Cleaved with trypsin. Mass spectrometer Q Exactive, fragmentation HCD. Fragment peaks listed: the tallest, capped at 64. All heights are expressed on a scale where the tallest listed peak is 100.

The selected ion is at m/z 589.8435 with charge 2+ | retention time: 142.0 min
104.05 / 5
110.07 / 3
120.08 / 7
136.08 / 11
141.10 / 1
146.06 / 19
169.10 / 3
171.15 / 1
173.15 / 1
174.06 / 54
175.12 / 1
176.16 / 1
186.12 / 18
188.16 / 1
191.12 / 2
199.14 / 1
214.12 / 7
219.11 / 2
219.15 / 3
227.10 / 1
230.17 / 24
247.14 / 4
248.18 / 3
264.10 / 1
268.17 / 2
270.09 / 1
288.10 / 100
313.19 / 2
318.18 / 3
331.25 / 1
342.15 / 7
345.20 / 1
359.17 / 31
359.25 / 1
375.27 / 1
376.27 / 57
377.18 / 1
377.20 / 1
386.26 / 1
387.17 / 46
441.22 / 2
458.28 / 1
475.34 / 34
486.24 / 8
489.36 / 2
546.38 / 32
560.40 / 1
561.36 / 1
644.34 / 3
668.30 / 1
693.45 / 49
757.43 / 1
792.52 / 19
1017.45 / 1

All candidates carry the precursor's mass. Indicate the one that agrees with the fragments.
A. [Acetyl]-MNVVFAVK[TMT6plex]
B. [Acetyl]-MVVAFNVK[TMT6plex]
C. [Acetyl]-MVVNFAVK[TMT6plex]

[Acetyl]-MNVVFAVK[TMT6plex] (A).

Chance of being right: 0.99
Assignments:
376.27  y1
475.34  y2
546.38  y3
693.45  y4
792.52  y5
174.06  b1
288.10  b2
387.17  b3
486.24  b4
359.25  y1-NH3
270.09  b2-H2O
146.06  a1
359.17  a3
171.15  int(VV-CO)
186.12  int(NV-CO)
191.12  int(FA-CO)
199.14  int(VV)
214.12  int(NV)
219.11  int(FA)
219.15  int(VF-CO)
247.14  int(VF)
313.19  int(NVV)
318.18  int(VFA)
104.05  imm M
120.08  imm F
230.17  cleaved tag